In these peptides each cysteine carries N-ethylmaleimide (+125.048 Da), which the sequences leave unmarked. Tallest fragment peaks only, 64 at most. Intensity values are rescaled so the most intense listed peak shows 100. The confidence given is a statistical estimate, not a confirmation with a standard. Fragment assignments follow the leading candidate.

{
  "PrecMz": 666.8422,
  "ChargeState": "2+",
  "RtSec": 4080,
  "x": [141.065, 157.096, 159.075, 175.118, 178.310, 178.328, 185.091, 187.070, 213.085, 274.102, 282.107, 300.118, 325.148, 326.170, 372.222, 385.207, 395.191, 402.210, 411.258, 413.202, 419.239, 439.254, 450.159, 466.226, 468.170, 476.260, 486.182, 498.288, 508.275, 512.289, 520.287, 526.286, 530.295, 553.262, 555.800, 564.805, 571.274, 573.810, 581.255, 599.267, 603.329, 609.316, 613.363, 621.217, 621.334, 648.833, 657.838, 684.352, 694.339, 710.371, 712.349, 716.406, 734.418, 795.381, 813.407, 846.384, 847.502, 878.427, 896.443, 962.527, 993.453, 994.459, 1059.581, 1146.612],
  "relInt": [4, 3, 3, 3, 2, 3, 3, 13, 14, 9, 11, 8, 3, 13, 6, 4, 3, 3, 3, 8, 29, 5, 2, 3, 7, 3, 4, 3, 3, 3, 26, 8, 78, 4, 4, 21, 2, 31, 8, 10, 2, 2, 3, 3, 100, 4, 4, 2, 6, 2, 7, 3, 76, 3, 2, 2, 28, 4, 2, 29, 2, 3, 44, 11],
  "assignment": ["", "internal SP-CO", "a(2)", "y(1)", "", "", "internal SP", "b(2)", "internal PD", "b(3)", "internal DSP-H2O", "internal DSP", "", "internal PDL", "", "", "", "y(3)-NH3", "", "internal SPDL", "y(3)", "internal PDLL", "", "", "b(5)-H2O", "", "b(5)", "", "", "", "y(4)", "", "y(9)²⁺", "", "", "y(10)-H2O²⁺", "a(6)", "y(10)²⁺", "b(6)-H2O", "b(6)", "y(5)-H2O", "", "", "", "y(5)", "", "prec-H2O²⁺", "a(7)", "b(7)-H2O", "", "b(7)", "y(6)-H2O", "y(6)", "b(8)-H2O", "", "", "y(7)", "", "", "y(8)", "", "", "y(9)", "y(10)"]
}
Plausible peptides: {"ADSPDLLTTPFR": "near certain, 99%"}
PTMs: none
Chemical formula: C59H93N15O20
Error: -1.7 ppm
Intensity explained: 87%
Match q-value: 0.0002
Precursor neutral mass: 1331.670 Da
Order not shown by the fragments: A1-D2, P10-F11
Likely co-fragmented peptide: YWRDPGAFVQYAGIPGAK (3+), giving 372.22 is y(4), 613.36 is y(7), 846.38 is b(7), 993.45 is b(8)

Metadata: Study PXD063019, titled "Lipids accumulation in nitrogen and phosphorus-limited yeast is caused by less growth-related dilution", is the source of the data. The study's record names Yarrowia lipolytica and Rhodotorula toruloides. The sample: strain: IFO0880; material: cells; method: label-free data-dependent acquisition, Orbitrap Fusion Lumos. Protein digestion was performed with trypsin. Ion dissociation was performed by HCD.